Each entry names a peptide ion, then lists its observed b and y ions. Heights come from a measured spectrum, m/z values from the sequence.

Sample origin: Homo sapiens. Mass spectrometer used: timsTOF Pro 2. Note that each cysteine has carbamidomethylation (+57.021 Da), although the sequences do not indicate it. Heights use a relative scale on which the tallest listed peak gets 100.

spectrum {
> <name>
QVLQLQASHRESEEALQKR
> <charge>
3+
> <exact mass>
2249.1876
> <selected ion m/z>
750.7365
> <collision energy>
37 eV
peak	Ion m/z	rel. int.	annotation
1	228.134	60	b2
2	341.218	50	b3
3	469.277	85	b4
4	582.361	69	b5
5	615.394	43	y5
6	623.331	81	y10++
7	710.420	62	b6
8	744.436	36	y6
9	753.887	60	b13++
10	770.895	92	y13++
11	818.408	100	b14++
12	834.924	85	y14++
13	868.489	39	b8
14	873.479	34	y7
15	891.466	60	y15++
16	955.496	51	y16++
17	960.511	36	y8
18	1005.548	38	b9
19	1012.038	95	y17++
20	1038.545	7	b18++
21	1061.572	43	y18++
}

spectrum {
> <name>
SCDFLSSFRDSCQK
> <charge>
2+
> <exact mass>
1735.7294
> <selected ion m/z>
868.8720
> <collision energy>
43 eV
peak	Ion m/z	rel. int.	annotation
1	363.097	37	b3
2	435.202	62	y3
3	510.165	52	b4
4	522.234	44	y4
5	623.249	100	b5
6	637.261	30	y5
7	710.281	41	b6
8	940.431	38	y7
9	1027.463	29	y8
10	1114.495	49	y9
11	1215.510	40	b10
12	1227.579	24	y10
13	1374.647	8	y11
14	1462.573	22	b12
15	1489.674	19	y12
16	1590.631	28	b13
}

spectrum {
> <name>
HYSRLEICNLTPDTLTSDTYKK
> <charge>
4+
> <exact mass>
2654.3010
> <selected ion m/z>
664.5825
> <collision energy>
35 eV
peak	Ion m/z	rel. int.	annotation
1	272.635	64	b4++
2	275.208	59	y2
3	301.130	52	b2
4	371.193	36	y6++
5	388.162	10	b3
6	421.716	49	y7++
7	450.240	36	b7++
8	478.258	41	y8++
9	528.782	28	y9++
10	530.256	87	b8++
11	539.319	11	y4
12	587.277	100	b9++
13	634.822	44	y11++
14	643.819	51	b10++
15	654.346	50	y5
16	685.346	40	y12++
17	694.343	43	b11++
18	741.378	74	y6
19	786.389	37	b6
20	842.425	52	y7
21	850.907	31	b14++
22	899.473	32	b7
23	907.449	52	b15++
24	955.509	22	y8
25	1056.530	12	y18++
26	1056.557	46	y9
27	1059.504	25	b8
28	1171.584	30	y10
29	1173.547	11	b9
30	1268.637	33	y11
31	1286.631	31	b10
32	1369.685	42	y12
33	1387.679	31	b11
}

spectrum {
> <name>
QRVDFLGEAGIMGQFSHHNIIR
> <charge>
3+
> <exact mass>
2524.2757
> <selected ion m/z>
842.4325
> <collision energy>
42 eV
peak	Ion m/z	rel. int.	annotation
1	499.262	70	b4
2	515.330	62	y4
3	604.818	100	y10++
4	652.389	61	y5
5	759.415	56	b6
6	1023.548	13	y8
7	1073.537	53	b10
8	1176.089	75	b21++
9	1317.662	13	b12
}

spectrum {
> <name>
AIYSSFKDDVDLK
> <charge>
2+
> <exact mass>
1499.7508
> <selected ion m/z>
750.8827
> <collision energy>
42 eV
peak	Ion m/z	rel. int.	annotation
1	260.197	73	y2
2	348.192	32	b3
3	375.224	100	y3
4	435.224	55	b4
5	474.292	88	y4
6	522.256	68	b5
7	589.319	68	y5
8	704.346	53	y6
9	797.419	29	b7
10	832.441	54	y7
11	912.446	45	b8
12	979.509	69	y8
13	1027.473	85	b9
14	1066.542	81	y9
15	1153.573	50	y10
16	1241.568	70	b11
17	1316.637	55	y11
18	1354.652	32	b12
}